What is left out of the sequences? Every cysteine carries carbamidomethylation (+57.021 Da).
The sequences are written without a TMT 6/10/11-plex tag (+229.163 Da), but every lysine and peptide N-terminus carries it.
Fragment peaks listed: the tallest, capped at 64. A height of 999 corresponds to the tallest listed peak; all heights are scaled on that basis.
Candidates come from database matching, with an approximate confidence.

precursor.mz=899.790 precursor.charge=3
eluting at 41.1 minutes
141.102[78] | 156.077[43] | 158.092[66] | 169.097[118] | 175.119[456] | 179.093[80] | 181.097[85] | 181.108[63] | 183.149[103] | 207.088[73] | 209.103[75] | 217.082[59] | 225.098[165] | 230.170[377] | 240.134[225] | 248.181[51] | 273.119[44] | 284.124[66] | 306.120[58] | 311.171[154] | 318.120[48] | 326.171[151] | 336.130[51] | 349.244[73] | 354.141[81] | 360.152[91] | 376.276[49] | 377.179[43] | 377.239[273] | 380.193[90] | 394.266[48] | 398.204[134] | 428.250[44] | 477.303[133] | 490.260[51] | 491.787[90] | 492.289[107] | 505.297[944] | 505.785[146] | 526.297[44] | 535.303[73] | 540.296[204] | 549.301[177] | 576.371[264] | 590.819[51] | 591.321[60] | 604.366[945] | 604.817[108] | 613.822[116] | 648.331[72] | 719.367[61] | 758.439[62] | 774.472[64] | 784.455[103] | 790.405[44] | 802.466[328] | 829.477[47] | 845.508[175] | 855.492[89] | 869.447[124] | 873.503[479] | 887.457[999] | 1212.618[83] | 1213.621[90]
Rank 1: FQVPTAHSEMQPLDPAAASISDR
Certainty: secure, 99%
Other contenders: none close
Calculated mass: 2696.3431 Da | Explained intensity: 88% | Cleavages seen: 16 of 22 | From protein: Family with sequence similarity 219, member A (Fam219a, D4AAI7) | Taxon: Rattus norvegicus | Measured neutral mass: 2696.348 Da | Order not shown by the fragments: P4-T5, M10-Q11, P12-D14, A18-S19, S21-D22
Assigned peaks:
| m/z | ion |
|---|---|
| 175.119 | y1 +R |
| 377.179 | y3 +SD |
| 490.260 | y4 +I |
| 648.331 | y6 +AS |
| 719.367 | y7 +A |
| 790.405 | y8 +A |
| 887.457 | y9 +P |
| 1212.618 | y12 +PLD |
| 377.239 | b1 +F |
| 505.297 | b2 +Q |
| 604.366 | b3 +V |
| 802.466 | b5 +PT |
| 873.503 | b6 +A |
| 505.785 | b7²⁺ +H |
| 549.301 | b8²⁺ +S |
| 613.822 | b9²⁺ +E |
| 158.092 | y1-NH3 |
| 273.119 | y2-NH3 |
| 360.152 | y3-NH3 |
| 869.447 | y9-H2O |
| 784.455 | b5-H2O |
| 855.492 | b6-H2O |
| 540.296 | b8-H2O²⁺ |
| 604.817 | b9-H2O²⁺ |
| 349.244 | a1 |
| 477.303 | a2 |
| 576.371 | a3 |
| 774.472 | a5 |
| 845.508 | a6 |
| 141.102 | internal PA-CO |
| 169.097 | internal PA |
| 181.108 | internal AH-CO |
| 207.088 | internal HS-H2O |
| 209.103 | internal AH |
| 217.082 | internal SE |
| 225.098 | internal HS |
| 240.134 | internal PAA |
| 284.124 | internal DPA |
| 311.171 | internal PAAA |
| 326.171 | internal PLD |
| 336.130 | internal HSE-H2O |
| 354.141 | internal HSE |
| 398.204 | internal PAAAS |
| 230.170 | cleaved tag |
| 1213.621 | y12 iso1 |

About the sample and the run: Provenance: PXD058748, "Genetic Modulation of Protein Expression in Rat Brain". Derived from Rattus norvegicus. Sample conditions: material: whole brain. Protein cleavage by trypsin. Measured on Orbitrap Fusion (HCD).